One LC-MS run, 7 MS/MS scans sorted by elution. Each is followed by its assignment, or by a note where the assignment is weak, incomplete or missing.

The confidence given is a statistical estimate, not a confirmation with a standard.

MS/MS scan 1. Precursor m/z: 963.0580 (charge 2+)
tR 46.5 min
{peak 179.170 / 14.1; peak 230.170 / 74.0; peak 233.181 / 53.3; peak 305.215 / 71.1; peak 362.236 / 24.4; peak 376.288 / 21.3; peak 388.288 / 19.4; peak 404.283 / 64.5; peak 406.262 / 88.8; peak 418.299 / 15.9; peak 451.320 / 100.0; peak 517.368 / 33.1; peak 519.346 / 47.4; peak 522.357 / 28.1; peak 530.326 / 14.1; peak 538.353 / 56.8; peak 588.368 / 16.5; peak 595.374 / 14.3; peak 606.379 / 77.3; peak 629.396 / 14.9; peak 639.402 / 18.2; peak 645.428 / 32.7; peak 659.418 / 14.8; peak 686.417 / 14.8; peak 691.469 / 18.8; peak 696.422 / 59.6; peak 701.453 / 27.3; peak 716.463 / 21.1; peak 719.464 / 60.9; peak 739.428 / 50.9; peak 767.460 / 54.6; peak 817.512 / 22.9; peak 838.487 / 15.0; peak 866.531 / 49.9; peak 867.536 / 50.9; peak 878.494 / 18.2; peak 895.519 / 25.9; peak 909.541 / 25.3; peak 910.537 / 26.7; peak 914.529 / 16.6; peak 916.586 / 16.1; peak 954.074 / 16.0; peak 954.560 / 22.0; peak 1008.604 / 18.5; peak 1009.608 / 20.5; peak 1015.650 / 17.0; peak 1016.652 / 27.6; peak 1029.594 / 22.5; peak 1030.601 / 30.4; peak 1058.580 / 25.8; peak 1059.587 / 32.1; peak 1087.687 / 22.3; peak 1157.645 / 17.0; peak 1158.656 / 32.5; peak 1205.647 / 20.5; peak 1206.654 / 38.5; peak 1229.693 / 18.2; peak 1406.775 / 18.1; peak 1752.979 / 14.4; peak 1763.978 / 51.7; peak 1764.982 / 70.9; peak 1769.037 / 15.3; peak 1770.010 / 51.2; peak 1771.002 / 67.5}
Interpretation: [+304.2071]-TLSIFYQAGTSK[+304.2071] as its M+1 isotope, 0.99
Labelled peaks: 451.320: y1+ | 406.262: b1+ | 606.379: b3+ | 305.215: intact tag | 719.464: b4+ | 696.422: y4+ | 538.353: y2+ | 767.460: y5+ | 867.536: b5+ M+1 | 866.531: b5+ | 519.346: b2+ | 1206.654: y8+ M+1 | 1158.656: b7+ M+1 | 1059.587: y7+ M+1 | 1030.601: b6+ M+1 | 701.453: b4-H2O+ | 895.519: y6+ | 1058.580: y7+ | 1029.594: b6+ | 1205.647: y8+ | 691.469: a4+ | 639.402: y3+ | 878.494: y6-NH3+ | 1157.645: b7+ | 588.368: b3-H2O+

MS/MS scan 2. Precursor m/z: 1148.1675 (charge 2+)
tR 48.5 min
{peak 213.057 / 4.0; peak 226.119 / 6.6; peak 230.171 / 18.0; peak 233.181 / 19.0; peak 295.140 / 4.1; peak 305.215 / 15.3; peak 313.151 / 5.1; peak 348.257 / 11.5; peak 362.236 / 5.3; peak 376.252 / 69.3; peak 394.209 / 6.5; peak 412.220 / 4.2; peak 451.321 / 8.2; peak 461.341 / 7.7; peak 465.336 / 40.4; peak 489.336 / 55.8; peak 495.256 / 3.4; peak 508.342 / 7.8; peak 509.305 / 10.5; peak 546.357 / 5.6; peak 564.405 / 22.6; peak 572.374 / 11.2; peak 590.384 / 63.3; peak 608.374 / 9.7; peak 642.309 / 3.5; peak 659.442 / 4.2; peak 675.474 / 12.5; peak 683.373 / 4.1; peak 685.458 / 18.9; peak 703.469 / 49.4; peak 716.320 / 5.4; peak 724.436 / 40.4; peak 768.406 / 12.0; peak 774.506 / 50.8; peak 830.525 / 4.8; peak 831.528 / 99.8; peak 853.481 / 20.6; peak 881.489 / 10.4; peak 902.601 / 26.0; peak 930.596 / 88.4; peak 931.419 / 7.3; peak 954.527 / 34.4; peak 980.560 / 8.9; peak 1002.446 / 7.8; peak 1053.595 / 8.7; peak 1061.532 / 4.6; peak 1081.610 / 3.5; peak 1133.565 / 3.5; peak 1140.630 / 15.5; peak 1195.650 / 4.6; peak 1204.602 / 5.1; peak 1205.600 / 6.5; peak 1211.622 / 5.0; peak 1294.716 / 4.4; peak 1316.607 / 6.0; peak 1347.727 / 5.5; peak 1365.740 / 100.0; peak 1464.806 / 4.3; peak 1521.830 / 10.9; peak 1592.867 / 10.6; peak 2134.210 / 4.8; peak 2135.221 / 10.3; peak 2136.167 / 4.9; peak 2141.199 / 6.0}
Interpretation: [+304.2071]-AITIAGVPQSVTEC[+71.0371]VK[+304.2071], 0.75
Labelled peaks: 1365.740: y9+ | 831.528: b6+ | 930.596: b7+ | 376.252: b1+ | 590.384: b3+ | 489.336: b2+ | 774.506: b5+ | 703.469: b4+ | 724.436: y3+ | 954.527: y5+ | 902.601: a7+ | 853.481: y4+ | 685.458: b4-H2O+ | 1140.630: y7+ | 305.215: intact tag | 675.474: a4+ | 348.257: a1+ | 572.374: b3-H2O+ | 1521.830: y11+ | 1592.867: y12+ | 1053.595: y6+ | 451.321: y1+ | 461.341: a2+ | 226.119: int PQ | 1347.727: y9-H2O+ | 313.151: int PQS | 1464.806: y10+ | 412.220: int VPQS | 683.373: y9++ | 295.140: int PQS-H2O | 642.309: int PQSVTE

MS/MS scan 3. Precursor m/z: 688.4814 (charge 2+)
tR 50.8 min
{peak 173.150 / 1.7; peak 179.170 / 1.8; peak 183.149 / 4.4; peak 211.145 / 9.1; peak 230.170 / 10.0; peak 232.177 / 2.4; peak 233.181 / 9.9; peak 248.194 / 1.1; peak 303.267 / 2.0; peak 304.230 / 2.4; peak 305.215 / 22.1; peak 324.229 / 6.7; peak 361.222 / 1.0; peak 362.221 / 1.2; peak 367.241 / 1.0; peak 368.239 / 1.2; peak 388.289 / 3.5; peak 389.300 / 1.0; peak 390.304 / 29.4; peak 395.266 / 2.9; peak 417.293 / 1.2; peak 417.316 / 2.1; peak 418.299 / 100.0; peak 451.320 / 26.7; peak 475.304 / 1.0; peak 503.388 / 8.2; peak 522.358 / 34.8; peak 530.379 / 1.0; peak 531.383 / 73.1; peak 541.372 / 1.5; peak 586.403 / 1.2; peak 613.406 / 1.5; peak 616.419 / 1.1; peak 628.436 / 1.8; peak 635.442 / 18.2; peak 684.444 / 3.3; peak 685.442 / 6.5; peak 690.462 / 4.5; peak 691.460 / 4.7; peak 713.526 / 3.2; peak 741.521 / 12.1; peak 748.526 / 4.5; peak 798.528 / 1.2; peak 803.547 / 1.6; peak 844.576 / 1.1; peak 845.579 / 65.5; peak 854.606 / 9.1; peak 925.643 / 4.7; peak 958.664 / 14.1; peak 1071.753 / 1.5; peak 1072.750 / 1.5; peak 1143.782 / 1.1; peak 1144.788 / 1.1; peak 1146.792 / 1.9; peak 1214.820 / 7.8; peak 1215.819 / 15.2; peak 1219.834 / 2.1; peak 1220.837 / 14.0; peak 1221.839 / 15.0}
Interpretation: [+304.2071]-IIPLIAK[+304.2071], 0.70; or [+304.2071]-IIPIIAK[+304.2071], 0.30
The I/L forms fit the peaks equally well.
Labelled peaks, taking the likeliest candidate: 418.299: b1+ | 531.383: b2+ | 845.579: y5+ | 522.358: y2+ | 390.304: a1+ | 451.320: y1+ | 305.215: intact tag | 635.442: y3+ | 958.664: y6+ | 741.521: b4+ | 211.145: int IP | 854.606: b5+ | 503.388: a2+ | 324.229: int IPL | 925.643: b6+ | 748.526: y4+ | 183.149: int IP-CO | 713.526: a4+ | 395.266: int PLIA | 628.436: b3+

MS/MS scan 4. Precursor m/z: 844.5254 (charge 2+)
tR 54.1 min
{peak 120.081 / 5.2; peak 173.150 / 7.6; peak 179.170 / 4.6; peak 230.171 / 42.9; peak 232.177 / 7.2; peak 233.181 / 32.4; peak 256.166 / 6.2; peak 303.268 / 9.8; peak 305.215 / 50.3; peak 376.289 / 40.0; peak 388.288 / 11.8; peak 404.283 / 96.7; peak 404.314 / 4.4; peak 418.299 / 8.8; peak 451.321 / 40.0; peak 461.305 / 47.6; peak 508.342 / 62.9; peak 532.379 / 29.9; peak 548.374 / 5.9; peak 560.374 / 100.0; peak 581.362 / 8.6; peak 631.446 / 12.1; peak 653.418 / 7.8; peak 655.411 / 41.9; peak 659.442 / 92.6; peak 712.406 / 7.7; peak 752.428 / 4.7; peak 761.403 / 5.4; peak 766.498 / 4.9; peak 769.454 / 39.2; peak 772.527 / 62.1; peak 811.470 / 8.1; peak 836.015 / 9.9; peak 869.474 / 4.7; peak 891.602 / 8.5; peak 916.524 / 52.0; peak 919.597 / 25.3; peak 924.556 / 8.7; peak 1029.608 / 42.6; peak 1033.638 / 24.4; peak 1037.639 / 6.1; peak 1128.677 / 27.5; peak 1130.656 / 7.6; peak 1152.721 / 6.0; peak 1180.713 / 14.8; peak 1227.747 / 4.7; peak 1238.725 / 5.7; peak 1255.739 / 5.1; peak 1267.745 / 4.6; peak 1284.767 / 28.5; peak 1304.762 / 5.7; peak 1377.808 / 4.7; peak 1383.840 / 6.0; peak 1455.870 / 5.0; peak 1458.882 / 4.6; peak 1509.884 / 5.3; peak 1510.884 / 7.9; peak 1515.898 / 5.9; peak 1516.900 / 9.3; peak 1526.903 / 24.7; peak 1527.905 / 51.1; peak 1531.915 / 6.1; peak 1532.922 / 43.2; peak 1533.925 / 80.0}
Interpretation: [+304.2071]-VGVVLFNFGK[+304.2071], 0.99
Peptide ends: one end was not made by the enzyme
Labelled peaks: 560.374: b3+ | 404.283: b1+ | 659.442: b4+ | 508.342: y2+ | 772.527: b5+ | 916.524: y5+ | 305.215: intact tag | 461.305: b2+ | 1029.608: y6+ | 655.411: y3+ | 376.289: a1+ | 451.321: y1+ | 769.454: y4+ | 532.379: a3+ | 1284.767: y9+ | 1128.677: y7+ | 919.597: b6+ | 1033.638: b7+ | 1180.713: b8+ | 631.446: a4+ | 836.015: parent-NH3++ | 891.602: a6+ | 256.166: int GVV | 120.081: F immonium | 1227.747: y8+ | 752.428: y4-NH3+ | 1267.745: y9-NH3+

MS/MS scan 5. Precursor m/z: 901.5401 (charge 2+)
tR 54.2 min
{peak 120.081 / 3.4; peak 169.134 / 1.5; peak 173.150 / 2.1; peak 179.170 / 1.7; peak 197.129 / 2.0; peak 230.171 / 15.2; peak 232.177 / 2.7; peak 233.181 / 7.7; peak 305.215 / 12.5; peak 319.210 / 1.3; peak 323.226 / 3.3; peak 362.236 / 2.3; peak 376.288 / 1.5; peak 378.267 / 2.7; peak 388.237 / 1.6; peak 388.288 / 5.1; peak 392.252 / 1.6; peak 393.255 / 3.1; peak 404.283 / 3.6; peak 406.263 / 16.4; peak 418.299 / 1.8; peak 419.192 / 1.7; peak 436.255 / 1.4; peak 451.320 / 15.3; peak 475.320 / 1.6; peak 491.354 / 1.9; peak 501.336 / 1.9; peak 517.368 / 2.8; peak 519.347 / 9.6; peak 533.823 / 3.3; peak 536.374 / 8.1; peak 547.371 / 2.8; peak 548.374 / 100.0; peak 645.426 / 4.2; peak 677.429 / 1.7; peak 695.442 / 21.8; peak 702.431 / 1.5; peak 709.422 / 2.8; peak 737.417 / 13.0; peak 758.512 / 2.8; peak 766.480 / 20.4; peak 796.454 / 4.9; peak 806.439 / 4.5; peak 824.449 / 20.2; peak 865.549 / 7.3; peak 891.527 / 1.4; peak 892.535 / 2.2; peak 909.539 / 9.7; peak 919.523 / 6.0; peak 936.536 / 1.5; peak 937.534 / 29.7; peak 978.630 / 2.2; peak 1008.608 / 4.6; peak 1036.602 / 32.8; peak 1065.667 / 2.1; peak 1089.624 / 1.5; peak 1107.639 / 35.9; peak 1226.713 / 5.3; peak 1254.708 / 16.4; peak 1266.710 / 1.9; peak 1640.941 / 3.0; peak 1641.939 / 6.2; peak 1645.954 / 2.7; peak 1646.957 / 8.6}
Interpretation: [+304.2071]-TLW[+31.9898]SLVAFPK[+304.2071], 0.90
Labelled peaks: 548.374: y2+ | 1107.639: b7+ | 1036.602: b6+ | 937.534: b5+ | 695.442: y3+ | 766.480: y4+ | 824.449: b4+ | 1254.708: b8+ | 406.263: b1+ | 451.320: y1+ | 737.417: b3+ | 305.215: intact tag | 909.539: a5+ | 519.347: b2+ | 865.549: y5+ | 919.523: b5-H2O+ | 1226.713: a8+ | 796.454: a4+ | 1008.608: a6+ | 806.439: b4-H2O+ | 120.081: F immonium | 709.422: a3+ | 378.267: a1+ | 978.630: y6+ | 892.535: parent-H2O++ | 1065.667: y7+ | 501.336: b2-H2O+ | 491.354: a2+ | 1266.710: y8-NH3+ | 419.192: int LW[+31.9898]S | 677.429: y3-H2O+ | 1089.624: b7-H2O+

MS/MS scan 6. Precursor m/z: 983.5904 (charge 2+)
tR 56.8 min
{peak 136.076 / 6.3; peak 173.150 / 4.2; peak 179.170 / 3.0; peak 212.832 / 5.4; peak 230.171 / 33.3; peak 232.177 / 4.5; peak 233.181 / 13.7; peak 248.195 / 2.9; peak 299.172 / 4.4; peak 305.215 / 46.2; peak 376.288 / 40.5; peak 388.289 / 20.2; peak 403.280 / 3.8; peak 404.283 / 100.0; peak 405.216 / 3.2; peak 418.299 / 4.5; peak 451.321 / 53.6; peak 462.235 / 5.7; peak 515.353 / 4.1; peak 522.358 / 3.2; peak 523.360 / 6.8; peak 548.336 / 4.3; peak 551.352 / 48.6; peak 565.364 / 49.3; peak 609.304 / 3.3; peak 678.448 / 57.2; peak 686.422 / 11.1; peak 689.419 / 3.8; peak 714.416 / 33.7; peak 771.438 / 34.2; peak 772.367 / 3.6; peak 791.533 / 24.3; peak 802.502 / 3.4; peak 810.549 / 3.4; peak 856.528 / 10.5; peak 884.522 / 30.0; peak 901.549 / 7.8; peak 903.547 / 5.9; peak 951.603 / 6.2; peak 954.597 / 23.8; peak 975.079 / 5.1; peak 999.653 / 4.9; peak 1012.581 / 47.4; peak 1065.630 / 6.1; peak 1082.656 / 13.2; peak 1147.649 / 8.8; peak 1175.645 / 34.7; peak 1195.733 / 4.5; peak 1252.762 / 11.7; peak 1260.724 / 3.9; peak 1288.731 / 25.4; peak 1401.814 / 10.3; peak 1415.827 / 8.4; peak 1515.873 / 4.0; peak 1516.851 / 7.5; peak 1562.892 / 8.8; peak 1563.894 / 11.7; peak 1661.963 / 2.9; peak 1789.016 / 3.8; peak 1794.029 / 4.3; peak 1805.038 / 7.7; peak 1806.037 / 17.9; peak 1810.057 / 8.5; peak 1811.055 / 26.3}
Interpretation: [+304.2071]-VFYGLQYILNK[+304.2071], 0.99
Peptide ends: one end was not made by the enzyme
Labelled peaks: 404.283: b1+ | 678.448: y3+ | 451.321: y1+ | 565.364: y2+ | 551.352: b2+ | 1012.581: b6+ | 305.215: intact tag | 376.288: a1+ | 1175.645: b7+ | 771.438: b4+ | 714.416: b3+ | 884.522: b5+ | 1288.731: b8+ | 791.533: y4+ | 954.597: y5+ | 1082.656: y6+ | 1252.762: y8+ | 1563.894: y10+ M+1 | 686.422: a3+ | 856.528: a5+ | 1401.814: b9+ | 1147.649: a7+ | 1562.892: y10+ | 1415.827: y9+ | 523.360: a2+ | 136.076: Y immonium | 1065.630: y6-NH3+ | 462.235: int YGLQ | 975.079: parent-NH3++ | 1195.733: y7+ | 299.172: int GLQ | 548.336: y2-NH3+ | 405.216: int LQY

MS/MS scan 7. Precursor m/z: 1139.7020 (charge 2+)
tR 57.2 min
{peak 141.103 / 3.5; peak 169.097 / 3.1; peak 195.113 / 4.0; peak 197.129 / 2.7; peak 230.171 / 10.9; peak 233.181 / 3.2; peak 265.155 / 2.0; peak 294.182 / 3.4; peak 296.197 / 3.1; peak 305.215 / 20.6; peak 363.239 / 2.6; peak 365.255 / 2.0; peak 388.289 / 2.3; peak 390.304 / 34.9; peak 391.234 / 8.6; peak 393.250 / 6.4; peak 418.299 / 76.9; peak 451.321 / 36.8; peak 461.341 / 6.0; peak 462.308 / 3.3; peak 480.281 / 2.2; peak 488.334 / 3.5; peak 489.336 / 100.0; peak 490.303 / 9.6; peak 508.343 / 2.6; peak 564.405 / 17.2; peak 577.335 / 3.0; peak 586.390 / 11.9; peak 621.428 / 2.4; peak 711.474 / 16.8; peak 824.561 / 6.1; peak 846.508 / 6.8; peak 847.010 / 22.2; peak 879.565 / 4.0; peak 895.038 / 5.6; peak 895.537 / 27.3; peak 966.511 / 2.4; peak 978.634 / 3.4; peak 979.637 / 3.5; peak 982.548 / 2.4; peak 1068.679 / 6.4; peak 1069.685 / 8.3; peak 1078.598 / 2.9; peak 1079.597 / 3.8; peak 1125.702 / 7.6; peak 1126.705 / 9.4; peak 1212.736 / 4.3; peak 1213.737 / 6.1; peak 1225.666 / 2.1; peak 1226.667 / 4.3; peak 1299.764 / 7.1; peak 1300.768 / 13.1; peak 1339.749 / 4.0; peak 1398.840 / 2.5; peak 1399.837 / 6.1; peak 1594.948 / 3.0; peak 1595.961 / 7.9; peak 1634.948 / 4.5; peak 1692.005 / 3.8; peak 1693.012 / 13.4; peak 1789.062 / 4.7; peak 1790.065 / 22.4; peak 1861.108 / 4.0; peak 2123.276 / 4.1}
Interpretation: [+304.2071]-IAPPPVVSSGPFLFIK[+304.2071] as its M+1 isotope, 0.99
Labelled peaks: 489.336: b2+ | 418.299: b1+ | 451.321: y1+ | 390.304: a1+ | 895.537: y14++ M+1 | 1790.065: y14+ M+1 | 847.010: y13++ M+1 | 305.215: intact tag | 564.405: y2+ | 711.474: y3+ | 1693.012: y13+ M+1 | 1300.768: y9+ M+1 | 586.390: b3+ | 490.303: int PPPVV | 1126.705: y7+ M+1 | 391.234: int PPPV | 1069.685: y6+ M+1 | 1595.961: y12+ M+1 | 1125.702: y7+ | 1299.764: y9+ | 846.508: y13++ | 1068.679: y6+ | 393.250: int PPVV | 1213.737: y8+ M+1 | 1399.837: y10+ M+1 | 824.561: y4+ | 461.341: a2+ | 895.038: y14++ | 1789.062: y14+ | 1212.736: y8+ | 879.565: b6+ | 195.113: int PP | 1692.005: y13+ | 979.637: b7+ M+1 | 141.103: int AP-CO | 294.182: int PPV | 978.634: b7+ | 296.197: int PVV | 169.097: int AP | 1594.948: y12+ | 577.335: int PPPVVS | 197.129: int PV | 1398.840: y10+ | 480.281: int PPVVS

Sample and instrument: Source species: Homo sapiens. Cells heated 3 min at 8 temperatures (41–63 °C), freeze-thaw lysis, soluble fraction digested with Lys-C/trypsin, TMTpro 16-plex labeled (two cell lines per set), HiRIEF fractionation (pI 3-10), nanoLC C18 on Q Exactive HF, DDA top5 HCD. The sample: material: cells; health: childhood B cell precursor acute lymphoblastic leukemia; extract: soluble protein after heat treatment; fraction: 56. The enzyme used for digestion was trypsin. Run on Q Exactive HF, fragmented with HCD.